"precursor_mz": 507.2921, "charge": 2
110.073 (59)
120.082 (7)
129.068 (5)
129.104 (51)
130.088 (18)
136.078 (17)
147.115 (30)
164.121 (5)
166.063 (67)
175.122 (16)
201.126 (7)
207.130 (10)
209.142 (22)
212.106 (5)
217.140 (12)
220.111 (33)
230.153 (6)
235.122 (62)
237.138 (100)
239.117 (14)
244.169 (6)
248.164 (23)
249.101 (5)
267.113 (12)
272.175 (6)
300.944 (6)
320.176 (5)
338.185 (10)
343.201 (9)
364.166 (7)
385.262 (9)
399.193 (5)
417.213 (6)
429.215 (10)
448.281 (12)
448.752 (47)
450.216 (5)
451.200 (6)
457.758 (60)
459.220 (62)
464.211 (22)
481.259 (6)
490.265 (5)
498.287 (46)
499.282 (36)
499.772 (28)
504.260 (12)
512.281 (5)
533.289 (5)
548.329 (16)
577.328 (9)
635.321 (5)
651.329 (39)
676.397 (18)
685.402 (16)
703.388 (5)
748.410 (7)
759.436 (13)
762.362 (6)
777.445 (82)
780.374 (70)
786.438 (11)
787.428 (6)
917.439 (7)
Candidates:
  VHTVESLTK 0.99
Modifications: none
Matched intensity: 49%
Cleavages seen: 7 of 8
Organism: Carnobacterium maltaromaticum
Stretches of unproven order: S6-L7
Peak assignments: 110.073: Imm-H | 129.104: y1-H2O | 130.088: y1-NH3 | 147.115: y1 | 201.126: internal-TV | 209.142: a2 | 230.153: y2-H2O | 237.138: b2 | 239.117: internal-HT | 248.164: y2 | 320.176: b3-H2O | 338.185: b3 | 448.281: y4 | 448.752: y8-H2O++ | 457.758: y8++ | 498.287: precursor-H2O++ | 577.328: y5 | 635.321: b6-H2O | 676.397: y6 | 748.410: b7-H2O | 759.436: y7-H2O | 777.445: y7

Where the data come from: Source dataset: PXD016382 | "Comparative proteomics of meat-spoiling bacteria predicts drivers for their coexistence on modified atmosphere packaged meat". Sample details: material: bacterial cells; medium: meat simulation medium; time: exponential growth phase. Proteins were subjected to digestion with trypsin. Setup: Q Exactive HF-X, HCD.